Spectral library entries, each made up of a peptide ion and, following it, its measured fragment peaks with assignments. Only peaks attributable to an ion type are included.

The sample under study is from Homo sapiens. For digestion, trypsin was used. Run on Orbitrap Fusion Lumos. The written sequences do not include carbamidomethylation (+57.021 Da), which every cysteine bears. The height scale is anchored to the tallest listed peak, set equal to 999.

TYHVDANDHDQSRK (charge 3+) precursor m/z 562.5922
    110.072(426) immonium H
    129.103(113) y1-H2O
    136.076(49) immonium Y
    147.113(43) y1
    237.123(535) a2
    265.119(40) b2
    301.132(72) int(YH)
    352.162(49) int(HVD)
    384.168(60) b3-H2O
    385.700(243) y6 2+
    402.179(281) b3
    443.212(41) y7 2+
    474.557(999) y12 3+
    500.236(75) y8 2+
    501.250(47) b4
    518.307(162) y4
    527.240(47) y9-NH3 2+
    528.912(119) y13 3+
    535.754(171) y9 2+
    556.591(69) precursor-H2O 3+
    556.924(122) precursor-NH3 3+
    584.260(48) y10-H2O 2+
    584.753(81) y10-NH3 2+
    593.268(312) y10 2+
    633.332(186) y5
    633.798(85) y11-H2O 2+
    634.292(112) y11-NH3 2+
    642.802(532) y11 2+
    702.329(53) y12-H2O 2+
    702.825(71) y12-NH3 2+
    711.331(413) y12 2+
    770.392(146) y6
    916.381(52) b8
    1070.502(41) y9
    1185.529(72) y10
Certainty: 99%

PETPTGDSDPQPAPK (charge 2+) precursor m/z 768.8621
    129.102(45) y1-H2O
    147.113(40) y1
    199.109(462) a2
    226.120(101) int(PQ)
    226.156(86) y2-H2O
    227.104(947) b2
    231.099(32) int(ET)
    244.167(614) y2
    300.157(44) a3
    315.207(49) y3
    328.152(697) b3
    371.158(102) int(PTGD)
    394.210(101) int(PQPA)
    412.257(439) y4
    573.220(242) int(PTGDSD)
    605.291(275) y12 2+
    637.370(999) y6
    646.812(100) y13-H2O 2+
    655.816(136) y13 2+
    698.307(59) b7
    752.396(65) y7
    760.361(61) precursor-NH3 2+
    839.424(132) y8
    882.350(77) b9-H2O
    900.359(190) b9
    1011.473(184) y10
    1112.523(140) y11
    1125.460(56) b11
    1191.568(65) y12-H2O
    1209.579(686) y12
    1293.559(43) b13
    1310.642(157) y13
    1439.669(54) y14
Certainty: 99%